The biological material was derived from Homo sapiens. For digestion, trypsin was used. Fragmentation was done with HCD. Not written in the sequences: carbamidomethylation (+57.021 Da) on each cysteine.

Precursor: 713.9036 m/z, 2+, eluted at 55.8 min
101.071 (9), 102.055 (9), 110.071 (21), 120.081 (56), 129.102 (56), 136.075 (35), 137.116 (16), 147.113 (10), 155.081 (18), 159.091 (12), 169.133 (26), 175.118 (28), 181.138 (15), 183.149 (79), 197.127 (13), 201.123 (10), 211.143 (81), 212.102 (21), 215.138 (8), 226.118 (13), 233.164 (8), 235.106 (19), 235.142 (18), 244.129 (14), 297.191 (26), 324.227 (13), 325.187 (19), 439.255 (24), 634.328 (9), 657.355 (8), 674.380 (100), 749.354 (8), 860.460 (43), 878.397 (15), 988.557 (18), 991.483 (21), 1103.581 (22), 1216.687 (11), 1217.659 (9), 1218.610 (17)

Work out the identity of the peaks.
[(674.380, "y6"), (211.143, "b2"), (183.149, "a2"), (860.460, "y7"), (175.118, "y1"), (439.255, "b4"), (1103.581, "y9"), (988.557, "y8"), (244.129, "internal DK"), (197.127, "internal TL-H2O"), (324.227, "b3"), (159.091, "immonium W"), (201.123, "internal LS"), (215.138, "internal TL"), (657.355, "y6-NH3")]

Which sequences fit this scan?
PLLDKWPTTLSR, probability 99%

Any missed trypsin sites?
1; cleavage was missed after K5.